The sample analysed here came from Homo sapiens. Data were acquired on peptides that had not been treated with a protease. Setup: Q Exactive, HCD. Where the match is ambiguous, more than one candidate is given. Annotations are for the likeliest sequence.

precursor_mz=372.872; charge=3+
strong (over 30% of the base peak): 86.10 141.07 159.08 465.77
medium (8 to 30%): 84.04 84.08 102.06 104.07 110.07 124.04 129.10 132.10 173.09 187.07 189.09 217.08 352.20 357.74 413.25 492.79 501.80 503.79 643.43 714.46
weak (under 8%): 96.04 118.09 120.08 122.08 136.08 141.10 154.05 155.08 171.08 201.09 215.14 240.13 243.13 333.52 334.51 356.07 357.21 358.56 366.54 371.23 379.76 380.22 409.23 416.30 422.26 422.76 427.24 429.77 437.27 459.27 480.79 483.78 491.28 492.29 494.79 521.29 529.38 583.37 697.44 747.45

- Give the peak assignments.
  imm. E-H2O = 84.04, imm. K-NH3 = 84.08, imm. L/I = 86.10, imm. E = 102.06, y1 = 132.10, a2 = 159.08, int. EA-CO = 173.09, b2 = 187.07, int. ES-CO = 189.09, int. EA = 201.09, int. ES = 217.08, y6++ = 357.74, y7-H2O++ = 413.25, y3 = 416.30, y7++ = 422.26, y8++ = 465.77, y9-H2O++ = 521.29, y4 = 529.38, y5 = 643.43, y6-NH3 = 697.44, y6 = 714.46

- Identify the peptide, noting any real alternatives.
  {"GESEANIRKL": "99%"}

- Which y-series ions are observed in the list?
  y1, y3, y4, y5, y6, y7 and y8.

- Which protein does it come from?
  Vesicle-fusing ATPase (NSF, P46459), residues 296 to 305.